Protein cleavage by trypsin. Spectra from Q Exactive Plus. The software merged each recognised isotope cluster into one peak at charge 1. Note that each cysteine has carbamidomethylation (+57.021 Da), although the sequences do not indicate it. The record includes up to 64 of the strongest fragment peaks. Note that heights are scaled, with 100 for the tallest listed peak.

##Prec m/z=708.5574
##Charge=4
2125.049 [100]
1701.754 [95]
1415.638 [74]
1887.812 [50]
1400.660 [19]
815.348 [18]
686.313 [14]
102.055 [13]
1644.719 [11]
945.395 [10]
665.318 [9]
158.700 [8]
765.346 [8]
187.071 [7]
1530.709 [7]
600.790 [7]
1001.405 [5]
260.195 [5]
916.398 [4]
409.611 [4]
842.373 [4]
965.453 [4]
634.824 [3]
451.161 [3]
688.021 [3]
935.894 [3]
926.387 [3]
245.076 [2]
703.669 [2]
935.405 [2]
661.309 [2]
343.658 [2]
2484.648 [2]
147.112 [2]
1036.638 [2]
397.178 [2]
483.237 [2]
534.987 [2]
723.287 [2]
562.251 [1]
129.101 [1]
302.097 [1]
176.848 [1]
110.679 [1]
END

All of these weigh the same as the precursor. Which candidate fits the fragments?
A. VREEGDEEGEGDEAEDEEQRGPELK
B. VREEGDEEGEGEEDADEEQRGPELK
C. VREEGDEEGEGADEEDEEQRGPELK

A - VREEGDEEGEGDEAEDEEQRGPELK. Number of matched b and y ions: 13 for A, 11 for B and 11 for C.

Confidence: very high, 99%
Marked peaks: E immonium 102.06, y1-H2O 129.10, y1 147.11, internal EG 187.07, internal DE 245.08, y2 260.20, internal EGD 302.10, b6++ 343.66, y10++ 600.79, y11++ 665.32, b6 686.31, y13++ 765.35, b7 815.35, y15-H2O++ 842.37, b8-H2O 926.39, y17-H2O++ 935.41, y17-NH3++ 935.89, b9 1001.41, y12 1400.66, y14 1644.72, y15 1701.75, y17 1887.81